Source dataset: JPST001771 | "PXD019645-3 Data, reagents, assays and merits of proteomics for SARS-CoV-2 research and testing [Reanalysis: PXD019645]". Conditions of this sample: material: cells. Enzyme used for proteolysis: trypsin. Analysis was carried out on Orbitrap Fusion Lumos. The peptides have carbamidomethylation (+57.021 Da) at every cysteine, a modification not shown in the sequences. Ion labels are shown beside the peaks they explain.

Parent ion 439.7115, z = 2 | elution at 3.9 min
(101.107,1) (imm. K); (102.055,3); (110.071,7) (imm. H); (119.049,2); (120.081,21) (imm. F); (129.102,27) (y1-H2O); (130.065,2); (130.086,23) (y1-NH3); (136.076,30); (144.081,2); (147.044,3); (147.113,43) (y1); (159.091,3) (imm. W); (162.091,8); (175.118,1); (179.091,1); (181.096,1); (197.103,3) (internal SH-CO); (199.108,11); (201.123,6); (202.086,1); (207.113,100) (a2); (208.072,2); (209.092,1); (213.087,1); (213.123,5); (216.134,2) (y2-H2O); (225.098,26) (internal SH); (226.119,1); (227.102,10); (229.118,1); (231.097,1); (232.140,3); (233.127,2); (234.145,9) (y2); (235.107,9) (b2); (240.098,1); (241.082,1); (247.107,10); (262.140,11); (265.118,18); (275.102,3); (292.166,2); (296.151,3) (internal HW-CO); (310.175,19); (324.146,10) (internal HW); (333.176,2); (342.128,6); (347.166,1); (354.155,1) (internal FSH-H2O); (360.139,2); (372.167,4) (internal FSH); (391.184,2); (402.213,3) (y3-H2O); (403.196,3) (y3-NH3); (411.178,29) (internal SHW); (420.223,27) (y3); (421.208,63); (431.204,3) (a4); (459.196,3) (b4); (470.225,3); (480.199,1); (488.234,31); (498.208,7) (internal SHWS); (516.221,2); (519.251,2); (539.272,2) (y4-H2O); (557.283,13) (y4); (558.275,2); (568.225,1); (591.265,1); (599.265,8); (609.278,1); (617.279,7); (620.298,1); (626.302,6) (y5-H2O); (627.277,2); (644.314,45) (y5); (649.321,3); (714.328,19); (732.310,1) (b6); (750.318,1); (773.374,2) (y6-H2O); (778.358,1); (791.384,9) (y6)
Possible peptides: {"SFSHWSK": "99%"}
Matched intensity: 57%; Backbone bonds with an ion: 6 of 6; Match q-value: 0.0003; Neutral mass: 877.408 Da; Residues the ladder does not order: none